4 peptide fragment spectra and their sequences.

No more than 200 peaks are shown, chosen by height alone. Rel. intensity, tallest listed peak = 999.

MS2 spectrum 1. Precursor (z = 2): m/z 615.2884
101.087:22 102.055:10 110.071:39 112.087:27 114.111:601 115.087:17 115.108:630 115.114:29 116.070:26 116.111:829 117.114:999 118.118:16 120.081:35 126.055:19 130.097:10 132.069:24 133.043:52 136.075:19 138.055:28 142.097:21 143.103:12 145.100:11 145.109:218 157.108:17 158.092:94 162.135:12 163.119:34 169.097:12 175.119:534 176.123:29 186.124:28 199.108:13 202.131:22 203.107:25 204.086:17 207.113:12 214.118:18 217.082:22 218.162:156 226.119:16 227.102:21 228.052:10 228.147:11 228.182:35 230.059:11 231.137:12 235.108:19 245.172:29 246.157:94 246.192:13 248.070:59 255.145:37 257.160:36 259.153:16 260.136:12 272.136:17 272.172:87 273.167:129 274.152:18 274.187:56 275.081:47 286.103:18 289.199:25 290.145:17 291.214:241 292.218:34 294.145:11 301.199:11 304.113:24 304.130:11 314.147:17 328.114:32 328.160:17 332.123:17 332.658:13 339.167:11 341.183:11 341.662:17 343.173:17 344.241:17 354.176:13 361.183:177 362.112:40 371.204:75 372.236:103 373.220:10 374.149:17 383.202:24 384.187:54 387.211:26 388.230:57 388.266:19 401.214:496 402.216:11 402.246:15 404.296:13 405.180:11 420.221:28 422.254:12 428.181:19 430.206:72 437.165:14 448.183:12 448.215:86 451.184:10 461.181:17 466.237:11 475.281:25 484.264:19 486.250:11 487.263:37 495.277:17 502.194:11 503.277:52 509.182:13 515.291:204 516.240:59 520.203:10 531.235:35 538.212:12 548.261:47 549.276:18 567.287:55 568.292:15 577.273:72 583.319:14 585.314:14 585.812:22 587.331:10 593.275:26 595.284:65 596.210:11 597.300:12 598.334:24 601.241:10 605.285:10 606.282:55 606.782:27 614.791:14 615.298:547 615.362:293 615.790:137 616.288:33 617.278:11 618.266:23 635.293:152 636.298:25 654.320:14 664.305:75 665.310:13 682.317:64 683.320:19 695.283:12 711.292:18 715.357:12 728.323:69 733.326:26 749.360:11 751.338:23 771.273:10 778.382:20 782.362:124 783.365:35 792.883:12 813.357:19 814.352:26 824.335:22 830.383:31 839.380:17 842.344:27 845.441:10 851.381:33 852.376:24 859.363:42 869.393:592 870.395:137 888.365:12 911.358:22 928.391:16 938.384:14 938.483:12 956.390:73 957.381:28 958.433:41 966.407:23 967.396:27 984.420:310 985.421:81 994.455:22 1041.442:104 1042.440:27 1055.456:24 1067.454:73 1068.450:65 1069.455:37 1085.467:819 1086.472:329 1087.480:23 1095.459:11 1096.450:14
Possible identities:
#1 [+144.1021]-TDSFSC[+57.0215]NVR, probability 99%
Formula: C47[13C]3H80N15[15N]O18S; Explained intensity: 56%; Observed mass: 1228.562 Da
Fragment assignments:
  112.087 imm. R-NH3
  114.111 reporter
  115.108 reporter
  115.114 reporter
  116.111 reporter
  117.114 reporter
  118.118 reporter iso1
  120.081 imm. F
  133.043 imm. C(cam)
  145.109 whole tag
  157.108 y1-H2O
  158.092 y1-NH3
  175.119 y1
  176.123 y1 iso1
  186.124 internal NV-CO
  207.113 internal SF-CO
  214.118 internal NV
  218.162 a1
  230.059 internal SC[+57.0215]-H2O
  235.108 internal SF
  246.157 b1
  248.070 internal SC[+57.0215]
  257.160 y2-NH3
  274.187 y2
  275.081 internal C[+57.0215]N
  343.173 b2-H2O
  361.183 b2
  362.112 internal SC[+57.0215]N
  371.204 y3-NH3
  374.149 internal C[+57.0215]NV
  388.230 y3
  420.221 a3
  430.206 b3-H2O
  437.165 internal DSFS
  448.215 b3
  461.181 internal SC[+57.0215]NV
  509.182 internal FSC[+57.0215]N
  531.235 y4-NH3
  548.261 y4
  567.287 a4
  568.292 a4 iso1
  577.273 b4-H2O
  595.284 b4
  606.282 precursor-H2O++
  606.782 precursor-H2O++ iso1
  617.278 y5-H2O
  618.266 y5-NH3
  635.293 y5
  636.298 y5 iso1
  654.320 a5
  664.305 b5-H2O
  665.310 b5-H2O iso1
  682.317 b5
  683.320 b5 iso1
  782.362 y6
  783.365 y6 iso1
  814.352 a6
  824.335 b6-H2O
  842.344 b6
  851.381 y7-H2O
  869.393 y7
  870.395 y7 iso1
  928.391 a7
  938.384 b7-H2O
  956.390 b7
  966.407 y8-H2O
  967.396 y8-NH3
  984.420 y8
  985.421 y8 iso1
  1055.456 b8

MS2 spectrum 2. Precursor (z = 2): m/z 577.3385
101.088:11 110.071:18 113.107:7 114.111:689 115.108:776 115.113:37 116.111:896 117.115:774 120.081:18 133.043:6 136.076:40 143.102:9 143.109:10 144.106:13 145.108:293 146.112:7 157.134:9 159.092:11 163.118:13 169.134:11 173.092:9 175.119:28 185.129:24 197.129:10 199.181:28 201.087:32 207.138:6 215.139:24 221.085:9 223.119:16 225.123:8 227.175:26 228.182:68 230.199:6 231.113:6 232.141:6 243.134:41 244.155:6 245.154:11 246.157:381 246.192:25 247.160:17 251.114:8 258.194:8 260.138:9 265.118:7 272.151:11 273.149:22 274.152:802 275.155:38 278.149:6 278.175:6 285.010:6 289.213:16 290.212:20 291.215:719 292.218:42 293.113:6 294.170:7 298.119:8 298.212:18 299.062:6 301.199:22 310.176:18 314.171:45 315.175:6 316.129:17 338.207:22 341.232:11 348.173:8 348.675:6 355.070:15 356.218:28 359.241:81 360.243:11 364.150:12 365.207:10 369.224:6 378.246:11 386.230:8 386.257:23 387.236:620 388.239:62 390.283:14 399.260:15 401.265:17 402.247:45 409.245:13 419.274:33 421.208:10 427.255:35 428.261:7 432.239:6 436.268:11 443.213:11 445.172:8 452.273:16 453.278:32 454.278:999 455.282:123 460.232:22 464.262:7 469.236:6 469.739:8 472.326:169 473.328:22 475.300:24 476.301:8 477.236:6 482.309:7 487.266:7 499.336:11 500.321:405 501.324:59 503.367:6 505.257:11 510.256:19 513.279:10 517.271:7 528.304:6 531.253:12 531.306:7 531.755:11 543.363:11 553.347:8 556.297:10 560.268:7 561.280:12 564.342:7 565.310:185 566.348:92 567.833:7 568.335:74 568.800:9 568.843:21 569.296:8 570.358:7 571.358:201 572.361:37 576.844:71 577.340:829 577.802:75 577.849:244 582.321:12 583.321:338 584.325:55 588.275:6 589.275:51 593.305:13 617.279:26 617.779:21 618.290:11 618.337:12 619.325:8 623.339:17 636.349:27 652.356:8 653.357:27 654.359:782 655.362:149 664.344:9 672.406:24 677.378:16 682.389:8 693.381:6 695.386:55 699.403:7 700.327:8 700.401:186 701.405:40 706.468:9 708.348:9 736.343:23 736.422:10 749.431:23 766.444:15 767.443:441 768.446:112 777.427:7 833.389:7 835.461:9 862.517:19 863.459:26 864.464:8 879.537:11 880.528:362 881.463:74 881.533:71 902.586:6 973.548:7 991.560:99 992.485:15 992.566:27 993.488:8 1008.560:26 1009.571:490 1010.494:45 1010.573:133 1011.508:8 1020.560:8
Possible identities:
#1 [+144.1021]-ELLAEYK[+144.1021], probability 99%
Formula: C48[13C]6H88N10[15N]2O15; Explained intensity: 80%; Taxon: Mus musculus; Observed mass: 1152.662 Da
Fragment assignments:
  114.111 reporter
  115.108 reporter
  115.113 reporter
  116.111 reporter
  117.115 reporter
  136.076 imm. Y
  145.108 whole tag
  146.112 whole tag iso1
  157.134 internal LA-CO
  173.092 internal AE-CO
  185.129 internal LA
  199.181 internal LL-CO
  201.087 internal AE
  227.175 internal LL
  246.157 a1
  247.160 a1 iso1
  265.118 internal EY-CO
  274.152 b1
  275.155 b1 iso1
  291.215 y1
  292.218 y1 iso1
  293.113 internal EY
  298.212 internal LLA
  314.171 internal LAE
  315.175 internal LAE iso1
  359.241 a2
  360.243 a2 iso1
  364.150 internal AEY
  369.224 b2-H2O
  387.236 b2
  388.239 b2 iso1
  427.255 internal LLAE
  428.261 internal LLAE iso1
  436.268 y2-H2O
  454.278 y2
  455.282 y2 iso1
  472.326 a3
  473.328 a3 iso1
  477.236 internal LAEY
  482.309 b3-H2O
  500.321 b3
  501.324 b3 iso1
  543.363 a4
  553.347 b4-H2O
  565.310 y3-H2O
  568.335 precursor-H2O++
  571.358 b4
  572.361 b4 iso1
  577.340 precursor++
  583.321 y3
  584.325 y3 iso1
  636.349 y4-H2O
  654.359 y4
  655.362 y4 iso1
  672.406 a5
  682.389 b5-H2O
  700.401 b5
  701.405 b5 iso1
  749.431 y5-H2O
  767.443 y5
  768.446 y5 iso1
  862.517 y6-H2O
  863.459 b6
  864.464 b6 iso1
  880.528 y6
  881.533 y6 iso1

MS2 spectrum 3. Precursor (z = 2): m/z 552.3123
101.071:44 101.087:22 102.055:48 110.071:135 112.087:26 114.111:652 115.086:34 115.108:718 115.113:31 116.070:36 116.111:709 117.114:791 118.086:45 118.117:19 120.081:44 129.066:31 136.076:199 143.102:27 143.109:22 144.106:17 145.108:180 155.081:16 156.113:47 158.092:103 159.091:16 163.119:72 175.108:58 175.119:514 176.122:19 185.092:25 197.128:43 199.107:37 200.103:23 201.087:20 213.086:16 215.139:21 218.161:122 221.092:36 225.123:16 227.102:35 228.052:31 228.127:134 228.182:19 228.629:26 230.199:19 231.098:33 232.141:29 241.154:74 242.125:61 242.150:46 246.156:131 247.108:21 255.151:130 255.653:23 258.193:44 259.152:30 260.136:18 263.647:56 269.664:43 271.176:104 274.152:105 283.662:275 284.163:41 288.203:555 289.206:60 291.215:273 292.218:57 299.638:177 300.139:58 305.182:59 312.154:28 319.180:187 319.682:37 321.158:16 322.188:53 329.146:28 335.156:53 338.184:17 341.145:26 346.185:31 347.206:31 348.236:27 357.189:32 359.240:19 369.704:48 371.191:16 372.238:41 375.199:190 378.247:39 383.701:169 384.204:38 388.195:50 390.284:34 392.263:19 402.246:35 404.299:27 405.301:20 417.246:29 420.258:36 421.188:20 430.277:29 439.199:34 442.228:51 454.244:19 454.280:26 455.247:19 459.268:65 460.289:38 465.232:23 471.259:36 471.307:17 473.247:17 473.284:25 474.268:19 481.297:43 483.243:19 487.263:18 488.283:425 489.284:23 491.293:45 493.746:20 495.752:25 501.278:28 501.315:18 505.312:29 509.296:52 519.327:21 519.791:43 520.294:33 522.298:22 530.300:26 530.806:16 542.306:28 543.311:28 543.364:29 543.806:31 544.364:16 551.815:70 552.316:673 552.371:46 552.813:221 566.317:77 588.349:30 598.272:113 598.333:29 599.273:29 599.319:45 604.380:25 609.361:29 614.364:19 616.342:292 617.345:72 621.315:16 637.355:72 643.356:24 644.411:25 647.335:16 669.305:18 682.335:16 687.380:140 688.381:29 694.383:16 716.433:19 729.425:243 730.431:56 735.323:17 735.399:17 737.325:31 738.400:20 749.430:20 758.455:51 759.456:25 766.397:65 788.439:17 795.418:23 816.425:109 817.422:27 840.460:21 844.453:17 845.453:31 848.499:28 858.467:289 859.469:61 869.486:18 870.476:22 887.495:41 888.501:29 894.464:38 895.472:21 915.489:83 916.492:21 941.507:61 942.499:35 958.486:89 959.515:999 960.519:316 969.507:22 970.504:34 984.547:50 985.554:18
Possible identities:
#1 [+144.1021]-TELQAELR, probability 99%
Formula: C44[13C]3H82N13[15N]O16; Explained intensity: 51%; Taxon: Mus musculus; Observed mass: 1102.610 Da
Fragment assignments:
  101.071 imm. Q
  102.055 imm. E
  112.087 imm. R-NH3
  114.111 reporter
  115.108 reporter
  115.113 reporter
  116.111 reporter
  117.114 reporter
  118.117 reporter iso1
  145.108 whole tag
  158.092 y1-NH3
  175.119 y1
  176.122 y1 iso1
  218.161 a1
  246.156 b1
  271.176 y2-NH3
  288.203 y2
  289.206 y2 iso1
  329.146 internal QAE
  347.206 a2
  357.189 b2-H2O
  371.191 internal ELQ
  375.199 b2
  417.246 y3
  442.228 internal ELQA
  460.289 a3
  471.259 y4-NH3
  488.283 b3
  489.284 b3 iso1
  552.316 precursor++
  552.813 precursor++ iso1
  588.349 a4
  598.333 b4-H2O
  599.319 b4-NH3
  616.342 b4
  617.345 b4 iso1
  687.380 b5
  688.381 b5 iso1
  729.425 y6
  730.431 y6 iso1
  816.425 b6
  817.422 b6 iso1
  840.460 y7-H2O
  858.467 y7
  859.469 y7 iso1

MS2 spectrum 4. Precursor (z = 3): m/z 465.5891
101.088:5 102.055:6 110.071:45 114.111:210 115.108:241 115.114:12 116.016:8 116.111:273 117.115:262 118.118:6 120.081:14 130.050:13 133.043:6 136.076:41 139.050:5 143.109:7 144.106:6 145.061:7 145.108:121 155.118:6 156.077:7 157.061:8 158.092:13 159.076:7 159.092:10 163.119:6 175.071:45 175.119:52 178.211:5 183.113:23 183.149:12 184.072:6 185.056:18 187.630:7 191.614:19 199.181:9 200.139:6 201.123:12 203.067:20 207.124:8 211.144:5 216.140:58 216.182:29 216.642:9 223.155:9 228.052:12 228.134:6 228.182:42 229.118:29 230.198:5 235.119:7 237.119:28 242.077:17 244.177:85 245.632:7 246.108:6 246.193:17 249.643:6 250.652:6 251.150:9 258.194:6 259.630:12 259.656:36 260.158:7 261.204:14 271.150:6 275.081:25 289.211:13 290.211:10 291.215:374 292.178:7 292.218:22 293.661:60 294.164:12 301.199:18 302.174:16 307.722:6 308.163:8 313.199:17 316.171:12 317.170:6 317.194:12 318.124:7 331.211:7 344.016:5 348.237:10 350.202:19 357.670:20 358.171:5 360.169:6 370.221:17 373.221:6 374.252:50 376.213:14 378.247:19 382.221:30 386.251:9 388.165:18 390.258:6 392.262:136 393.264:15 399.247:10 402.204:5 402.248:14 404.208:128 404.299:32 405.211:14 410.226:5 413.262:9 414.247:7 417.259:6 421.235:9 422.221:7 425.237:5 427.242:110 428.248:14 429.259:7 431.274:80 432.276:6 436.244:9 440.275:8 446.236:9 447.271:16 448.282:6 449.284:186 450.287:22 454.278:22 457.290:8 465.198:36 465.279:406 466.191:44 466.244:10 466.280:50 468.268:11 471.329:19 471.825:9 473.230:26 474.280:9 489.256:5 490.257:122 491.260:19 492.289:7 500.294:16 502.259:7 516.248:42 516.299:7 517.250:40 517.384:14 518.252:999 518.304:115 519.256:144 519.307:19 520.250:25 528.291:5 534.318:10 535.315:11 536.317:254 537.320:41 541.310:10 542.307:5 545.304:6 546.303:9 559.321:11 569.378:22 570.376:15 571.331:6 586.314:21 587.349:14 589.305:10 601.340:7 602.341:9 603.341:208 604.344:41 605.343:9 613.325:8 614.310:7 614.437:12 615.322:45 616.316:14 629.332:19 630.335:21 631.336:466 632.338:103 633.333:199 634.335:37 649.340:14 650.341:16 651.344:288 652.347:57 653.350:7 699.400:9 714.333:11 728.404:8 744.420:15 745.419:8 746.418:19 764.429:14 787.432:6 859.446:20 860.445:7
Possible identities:
#1 [+144.1021]-VC[+57.0215]NLIDSGTK[+144.1021], probability 99%
Formula: C53[13C]6H103N15[15N]2O19S; Explained intensity: 71%; Taxon: Mus musculus; Observed mass: 1393.745 Da
Fragment assignments:
  114.111 reporter
  115.108 reporter
  115.114 reporter
  116.111 reporter
  117.115 reporter
  118.118 reporter iso1
  133.043 imm. C(cam)
  145.061 internal SG
  145.108 whole tag
  159.076 internal GT
  175.071 internal DS-CO
  185.056 internal DS-H2O
  187.630 y2-H2O++
  200.139 internal NL-CO
  201.123 internal ID-CO
  203.067 internal DS
  216.140 y3-H2O++
  216.182 a1
  216.642 y3-H2O++ iso1
  228.134 internal NL
  229.118 internal ID
  244.177 b1
  246.108 internal SGT
  259.656 y4-H2O++
  260.158 y4-H2O++ iso1
  275.081 internal C[+57.0215]N
  291.215 y1
  292.218 y1 iso1
  317.170 y5-H2O++
  374.252 y2-H2O
  376.213 a2
  388.165 internal C[+57.0215]NL
  392.262 y2
  393.264 y2 iso1
  404.208 b2
  405.211 b2 iso1
  431.274 y3-H2O
  432.276 y3-H2O iso1
  449.284 y3
  450.287 y3 iso1
  490.257 a3
  491.260 a3 iso1
  518.252 b3
  518.304 y4-H2O
  519.256 b3 iso1
  519.307 y4-H2O iso1
  536.317 y4
  537.320 y4 iso1
  603.341 a4
  604.344 a4 iso1
  605.343 a4 iso2
  613.325 b4-H2O
  614.310 b4-NH3
  631.336 b4
  632.338 b4 iso1
  633.333 y5-H2O
  634.335 y5-H2O iso1
  651.344 y5
  652.347 y5 iso1
  653.350 y5 iso2
  744.420 b5
  745.419 b5 iso1
  746.418 y6-H2O
  764.429 y6
  859.446 b6
  860.445 b6 iso1

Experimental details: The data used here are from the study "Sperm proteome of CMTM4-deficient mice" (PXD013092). Organism of origin: Mus musculus. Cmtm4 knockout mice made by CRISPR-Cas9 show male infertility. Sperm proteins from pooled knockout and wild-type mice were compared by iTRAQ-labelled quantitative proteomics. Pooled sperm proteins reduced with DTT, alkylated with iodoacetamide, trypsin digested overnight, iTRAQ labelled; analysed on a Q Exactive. Experimental condition: material: sperm; itraq mix: Cmtm4 knockout and wild type. Proteolysis: trypsin. Measured on Q Exactive.